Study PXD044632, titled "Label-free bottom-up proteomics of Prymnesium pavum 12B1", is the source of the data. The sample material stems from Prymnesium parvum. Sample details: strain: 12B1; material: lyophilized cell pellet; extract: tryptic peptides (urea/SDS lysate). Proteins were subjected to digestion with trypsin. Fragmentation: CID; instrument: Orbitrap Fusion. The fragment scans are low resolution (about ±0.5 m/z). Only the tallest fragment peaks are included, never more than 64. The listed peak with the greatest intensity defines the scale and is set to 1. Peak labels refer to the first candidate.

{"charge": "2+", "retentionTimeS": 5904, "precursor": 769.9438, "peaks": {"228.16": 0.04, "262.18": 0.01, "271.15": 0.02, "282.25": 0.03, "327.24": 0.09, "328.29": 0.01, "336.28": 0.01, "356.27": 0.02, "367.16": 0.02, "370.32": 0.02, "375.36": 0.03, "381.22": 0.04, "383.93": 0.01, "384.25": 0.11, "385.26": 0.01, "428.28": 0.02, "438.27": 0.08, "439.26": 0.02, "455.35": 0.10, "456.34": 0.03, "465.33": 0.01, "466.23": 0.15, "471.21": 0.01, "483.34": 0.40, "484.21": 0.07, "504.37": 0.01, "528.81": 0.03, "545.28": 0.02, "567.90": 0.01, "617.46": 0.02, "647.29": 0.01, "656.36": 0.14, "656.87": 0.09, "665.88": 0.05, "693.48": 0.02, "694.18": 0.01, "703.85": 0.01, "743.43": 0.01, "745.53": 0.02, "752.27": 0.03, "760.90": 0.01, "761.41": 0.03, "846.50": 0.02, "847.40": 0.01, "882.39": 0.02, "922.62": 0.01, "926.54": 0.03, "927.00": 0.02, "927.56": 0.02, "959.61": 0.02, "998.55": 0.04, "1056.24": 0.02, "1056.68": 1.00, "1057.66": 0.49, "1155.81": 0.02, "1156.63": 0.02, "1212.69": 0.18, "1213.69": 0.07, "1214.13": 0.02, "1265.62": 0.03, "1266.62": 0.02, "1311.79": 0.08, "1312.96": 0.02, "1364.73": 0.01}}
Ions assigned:
mz,ion
1056.68,y9
1057.66,y9+i
483.34,b5
1212.69,y11
466.23,b5-NH3
656.36,y12^2
384.25,b4
455.35,a5
327.24,b3
1311.79,y12
1213.69,y11+i
484.21,b5+i
228.16,b2
528.81,y9^2
375.36,y3
846.50,y7
356.27,a4
745.53,y6
1155.81,y10
693.48,b7
1312.96,y12+i
1156.63,y10+i
262.18,y2
385.26,b4+i
847.40,y7+i
Match: NIVGVPLTQLELSR [very strong]
Modified residues: none
Chemical formula: C68H119N19O21
Theoretical neutral mass: 1537.8828 Da
Intensity explained: 78%
Cleavages seen: 8 of 13
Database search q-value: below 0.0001
Protein match: LOV domain-containing protein (AB1Y20_009768, A0AB34K2J2)
Residues: 2475-2488
Order not shown by the fragments: N1-I2, P6-L7, Q9-E11, S13-R14